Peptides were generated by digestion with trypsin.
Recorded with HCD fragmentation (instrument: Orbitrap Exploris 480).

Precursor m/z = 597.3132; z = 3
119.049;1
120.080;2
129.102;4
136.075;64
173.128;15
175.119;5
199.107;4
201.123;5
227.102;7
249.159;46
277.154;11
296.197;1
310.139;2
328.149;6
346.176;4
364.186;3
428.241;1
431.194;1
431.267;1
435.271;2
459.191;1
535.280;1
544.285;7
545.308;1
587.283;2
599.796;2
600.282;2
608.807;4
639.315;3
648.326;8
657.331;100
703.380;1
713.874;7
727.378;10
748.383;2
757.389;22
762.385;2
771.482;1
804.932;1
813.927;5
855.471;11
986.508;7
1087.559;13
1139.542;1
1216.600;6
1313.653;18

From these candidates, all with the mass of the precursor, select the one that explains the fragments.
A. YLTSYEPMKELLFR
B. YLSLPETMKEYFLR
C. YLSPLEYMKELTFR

B
b and y ion matches: 5 for A, 17 for B and 11 for C.

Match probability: 99%
Ions assigned: 175.119 is y1; 435.271 is y3; 727.378 is y5; 855.471 is y6; 428.241 is y6++; 986.508 is y7; 1087.559 is y8; 544.285 is y8++; 1216.600 is y9; 608.807 is y9++; 1313.653 is y10; 657.331 is y10++; 713.874 is y11++; 757.389 is y12++; 813.927 is y13++; 277.154 is b2; 364.186 is b3; 535.280 is y8-H2O++; 599.796 is y9-H2O++; 648.326 is y10-H2O++; 748.383 is y12-H2O++; 804.932 is y13-H2O++; 346.176 is b3-H2O; 249.159 is a2; 173.128 is LS-CO internal; 199.107 is PE-CO internal; 201.123 is LS internal; 227.102 is PE internal; 310.139 is PET-H2O internal; 328.149 is PET internal; 459.191 is PETM internal; 587.283 is PETMK internal; 120.080 is F immonium; 136.075 is Y immonium